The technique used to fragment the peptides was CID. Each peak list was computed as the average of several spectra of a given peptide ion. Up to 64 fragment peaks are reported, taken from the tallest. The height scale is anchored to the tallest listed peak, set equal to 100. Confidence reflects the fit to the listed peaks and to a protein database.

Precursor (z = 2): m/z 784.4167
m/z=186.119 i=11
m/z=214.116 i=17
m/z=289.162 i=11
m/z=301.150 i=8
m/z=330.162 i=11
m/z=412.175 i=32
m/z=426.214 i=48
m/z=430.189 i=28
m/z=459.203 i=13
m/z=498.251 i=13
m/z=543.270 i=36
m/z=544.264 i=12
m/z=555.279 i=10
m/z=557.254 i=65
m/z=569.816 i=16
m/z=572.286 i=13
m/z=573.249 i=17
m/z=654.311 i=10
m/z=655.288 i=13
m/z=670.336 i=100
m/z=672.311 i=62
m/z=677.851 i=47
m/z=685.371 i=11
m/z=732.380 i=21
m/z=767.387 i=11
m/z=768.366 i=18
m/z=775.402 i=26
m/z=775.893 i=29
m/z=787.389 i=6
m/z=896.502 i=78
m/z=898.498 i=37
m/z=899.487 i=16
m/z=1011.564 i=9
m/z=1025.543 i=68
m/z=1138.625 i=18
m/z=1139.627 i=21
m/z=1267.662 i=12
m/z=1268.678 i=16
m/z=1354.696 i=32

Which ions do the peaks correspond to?
ion	m/z
y5+	670.336
y7+	896.502
y8+	1025.543
y4+	557.254
b6+	672.311
y3+	426.214
y11++	677.851
b5+	543.270
y11+	1354.696
b4-H2O+	412.175
p-NH3++	775.893
b4+	430.189
p-H2O++	775.402
y9+ isotope	1139.627
b7-NH3+	768.366
y9+	1138.625
b2+	214.116
y10+ isotope	1268.678
y9++	569.816
int(SELE)	459.203
b6-NH3+	655.288
y10+	1267.662
y2+	289.162
int(SEL)	330.162
b7-H2O+	767.387
a2+	186.119
b9+	1011.564
b3+	301.150

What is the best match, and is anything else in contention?
NVSELELLLMHNR - very strong

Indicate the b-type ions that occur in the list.
b2, b3, b4, b5, b6 and b9.